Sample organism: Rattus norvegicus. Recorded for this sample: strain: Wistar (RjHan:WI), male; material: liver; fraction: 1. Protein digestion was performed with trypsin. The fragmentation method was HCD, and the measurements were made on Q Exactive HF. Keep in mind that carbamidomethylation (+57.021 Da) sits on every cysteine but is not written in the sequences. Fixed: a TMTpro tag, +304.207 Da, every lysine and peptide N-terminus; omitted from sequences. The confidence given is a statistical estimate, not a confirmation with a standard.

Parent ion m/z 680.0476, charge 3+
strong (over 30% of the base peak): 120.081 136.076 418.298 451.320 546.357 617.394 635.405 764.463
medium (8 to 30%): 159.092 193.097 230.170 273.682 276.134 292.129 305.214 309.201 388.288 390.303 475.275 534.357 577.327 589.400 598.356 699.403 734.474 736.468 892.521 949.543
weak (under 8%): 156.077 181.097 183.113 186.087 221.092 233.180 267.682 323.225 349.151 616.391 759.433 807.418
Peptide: LQAFQGYQVTM[Oxidation]K
Reliability: 99%
Mods: oxidation on M11 | Calculated monoisotopic mass: 2037.1214 Da | Share of listed intensity explained: 83% | Protein: Ornithine transcarbamylase, mitochondrial (Otc, P00481) | Position in protein: 278-289 | Protein's organism: Rattus norvegicus | Order not shown by the fragments: Y7-V9
Peak annotations:
120.081: Imm-F
136.076: Imm-Y
186.087: int(QG)
193.097: int(GY-CO)
221.092: int(GY)
276.134: int(FQ)
292.129: int(YQ)
305.214: intact tag
349.151: int(QGY)
390.303: a1+
418.298: b1+
451.320: y1+
534.357: y2-CH4SO+
546.357: b2+
589.400: a3+
598.356: y2+
617.394: b3+
635.405: y3-CH4SO+
699.403: y3+
734.474: y4-CH4SO+
736.468: a4+
764.463: b4+
892.521: b5+
949.543: b6+